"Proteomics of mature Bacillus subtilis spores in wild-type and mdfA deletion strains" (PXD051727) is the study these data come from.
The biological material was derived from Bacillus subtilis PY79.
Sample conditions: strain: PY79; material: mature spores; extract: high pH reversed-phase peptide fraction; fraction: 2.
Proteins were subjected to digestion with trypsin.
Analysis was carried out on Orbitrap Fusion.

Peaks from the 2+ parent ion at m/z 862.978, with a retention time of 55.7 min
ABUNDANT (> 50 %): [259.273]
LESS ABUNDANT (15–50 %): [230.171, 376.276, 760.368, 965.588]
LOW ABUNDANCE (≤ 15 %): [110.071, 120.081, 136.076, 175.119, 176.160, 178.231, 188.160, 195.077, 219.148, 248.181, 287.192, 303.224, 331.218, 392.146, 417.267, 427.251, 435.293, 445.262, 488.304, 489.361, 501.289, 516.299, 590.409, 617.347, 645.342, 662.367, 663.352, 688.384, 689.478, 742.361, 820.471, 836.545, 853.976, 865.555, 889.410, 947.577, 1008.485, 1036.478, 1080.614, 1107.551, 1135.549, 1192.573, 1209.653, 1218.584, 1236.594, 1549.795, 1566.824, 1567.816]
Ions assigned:
y1 +K[+229.1629]: 376.28
y2 +I: 489.36
y3 +T: 590.41
y4 +V: 689.48
y5 +F: 836.55
y6 +E: 965.59
y7 +N[+0.9840]: 1080.61
y8 +E: 1209.65
b1 +[+229.1629]-T: 331.22
b2 +N: 445.26
b3 +A: 516.30
b4 +E: 645.34
b5 +N[+0.9840]: 760.37
b6 +E: 889.41
b7 +F: 1036.48
b8 +V: 1135.55
b9 +T: 1236.59
y6-18: 947.58
b2-18: 427.25
b5-18: 742.36
b9-18: 1218.58
a1: 303.22
a2: 417.27
a3: 488.30
a4: 617.35
a7: 1008.49
a8: 1107.55
precursor-18^2+: 853.98
internal-N[+0.9840]EF: 392.15
F immonium: 120.08
cleaved tag: 230.17
Proposed peptides:
  [+229.1629]-TNAEN[+0.9840]EFVTIK[+229.1629] (99%)
Monoisotopic mass: 1723.9398 Da | Share of listed intensity explained: 60% | Protein: Keratin, type II cytoskeletal 1 (KRT1, P04264) | Residues: 278-288 | Taxon: Homo sapiens | Observed mass: 1723.941 Da | Order taken from the database: none